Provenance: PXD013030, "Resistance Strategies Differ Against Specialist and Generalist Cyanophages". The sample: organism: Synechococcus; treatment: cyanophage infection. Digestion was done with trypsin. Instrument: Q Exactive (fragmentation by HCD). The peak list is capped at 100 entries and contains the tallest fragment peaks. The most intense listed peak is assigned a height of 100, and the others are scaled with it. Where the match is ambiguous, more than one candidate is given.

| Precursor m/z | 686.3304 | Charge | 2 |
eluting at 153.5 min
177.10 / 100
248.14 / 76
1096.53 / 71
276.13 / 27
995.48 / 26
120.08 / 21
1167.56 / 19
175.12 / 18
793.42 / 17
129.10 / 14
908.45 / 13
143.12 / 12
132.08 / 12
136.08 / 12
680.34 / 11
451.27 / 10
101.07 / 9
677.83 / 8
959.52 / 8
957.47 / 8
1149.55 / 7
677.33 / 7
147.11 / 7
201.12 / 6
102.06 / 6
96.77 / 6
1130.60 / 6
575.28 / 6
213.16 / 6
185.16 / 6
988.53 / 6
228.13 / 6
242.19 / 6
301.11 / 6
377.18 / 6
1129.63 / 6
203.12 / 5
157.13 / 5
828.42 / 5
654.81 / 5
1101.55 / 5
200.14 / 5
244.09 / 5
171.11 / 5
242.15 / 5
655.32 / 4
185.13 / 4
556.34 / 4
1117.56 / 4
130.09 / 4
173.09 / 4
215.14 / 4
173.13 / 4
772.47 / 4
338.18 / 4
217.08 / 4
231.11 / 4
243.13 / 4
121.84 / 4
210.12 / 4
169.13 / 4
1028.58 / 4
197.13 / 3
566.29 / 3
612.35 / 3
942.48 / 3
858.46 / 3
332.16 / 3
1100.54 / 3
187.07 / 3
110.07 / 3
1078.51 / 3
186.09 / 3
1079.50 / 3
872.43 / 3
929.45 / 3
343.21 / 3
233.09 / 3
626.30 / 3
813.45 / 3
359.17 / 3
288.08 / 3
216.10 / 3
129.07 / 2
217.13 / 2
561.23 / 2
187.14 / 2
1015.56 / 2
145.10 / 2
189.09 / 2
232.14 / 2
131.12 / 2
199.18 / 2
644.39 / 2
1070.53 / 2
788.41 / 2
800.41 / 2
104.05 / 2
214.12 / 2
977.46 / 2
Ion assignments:
y1 +R: 175.12
y2 +Y: 338.18
y3 +L: 451.27
y4 +D: 566.29
y5 +N: 680.34
y6 +L: 793.42
y7 +D: 908.45
y8 +S: 995.48
y9 +T: 1096.53
y10 +A: 1167.56
b2 +(cam)-FA: 276.13
b3 +T: 377.18
y5-17(2+): 332.16
y8-18: 977.46
y9-18: 1078.51
y9-17: 1079.50
y10-18: 1149.55
y10-18(2+): 575.28
b3-18: 359.17
b5-18: 561.23
a1: 177.10
a2: 248.14
precursor-18(2+): 677.33
AT-28 internal: 145.10
AT internal: 173.09
TS internal: 189.09
LN-28 internal: 200.14
LN internal: 228.13
immonium F: 120.08
immonium Y: 136.08
precursor-18(2+) M+1: 677.83
Possible sequences:
* (cam)-FATSDLNDLYR | 75%
Measured neutral mass: 1370.646 Da